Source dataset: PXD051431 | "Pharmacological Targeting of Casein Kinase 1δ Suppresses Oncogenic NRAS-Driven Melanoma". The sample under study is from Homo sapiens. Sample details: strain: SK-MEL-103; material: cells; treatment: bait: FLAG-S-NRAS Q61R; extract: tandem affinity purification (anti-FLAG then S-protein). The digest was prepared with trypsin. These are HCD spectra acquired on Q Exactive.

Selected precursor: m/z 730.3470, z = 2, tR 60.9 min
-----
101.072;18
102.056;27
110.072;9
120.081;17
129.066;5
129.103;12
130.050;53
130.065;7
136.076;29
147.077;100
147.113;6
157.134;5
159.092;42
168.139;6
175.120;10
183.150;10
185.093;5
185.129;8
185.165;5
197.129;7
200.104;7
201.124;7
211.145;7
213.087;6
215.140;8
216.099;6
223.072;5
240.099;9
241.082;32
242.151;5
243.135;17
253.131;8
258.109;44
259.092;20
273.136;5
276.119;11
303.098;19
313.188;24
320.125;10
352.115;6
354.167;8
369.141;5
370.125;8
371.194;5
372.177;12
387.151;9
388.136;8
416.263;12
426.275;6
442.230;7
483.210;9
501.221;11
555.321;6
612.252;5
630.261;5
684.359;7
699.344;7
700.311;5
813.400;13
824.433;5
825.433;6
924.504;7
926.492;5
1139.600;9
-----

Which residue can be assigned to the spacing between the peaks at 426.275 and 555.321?
With a residue mass of 129.043, glutamate (E) matches the gap of 129.046.

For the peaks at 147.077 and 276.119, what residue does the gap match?
A gap of 129.042 fits glutamate (E), residue mass 129.043.

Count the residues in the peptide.
12 residues long.

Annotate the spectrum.
147.077 -> y1 | 276.119 -> y2 | 185.129 -> b2 | 313.188 -> b3 | 426.275 -> b4 | 555.321 -> b5 | 684.359 -> b6 | 813.400 -> b7 | 926.492 -> b8 | 129.066 -> y1-H2O | 130.050 -> y1-NH3 | 258.109 -> y2-H2O | 259.092 -> y2-NH3 | 387.151 -> y3-H2O | 388.136 -> y3-NH3 | 630.261 -> y5-NH3 | 157.134 -> a2 | 354.167 -> internal-LEE-H2O | 371.194 -> internal-QLE | 372.177 -> internal-LEE | 442.230 -> internal-AQLE | 501.221 -> internal-LEEE | 101.072 -> Q immonium | 102.056 -> E immonium

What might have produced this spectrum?
IAQLEEELEEEQ
Confidence: firm, 99%

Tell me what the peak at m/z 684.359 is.
The ion b6 gives the peak at m/z 684.359; it corresponds to the first 6 residues (IAQLEE), charge 1+.

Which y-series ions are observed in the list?
y1 and y2.

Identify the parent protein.
Myosin-10 (MYH10, P35580), residues 1738 to 1749; the same sequence is also encoded elsewhere (other genes: 2).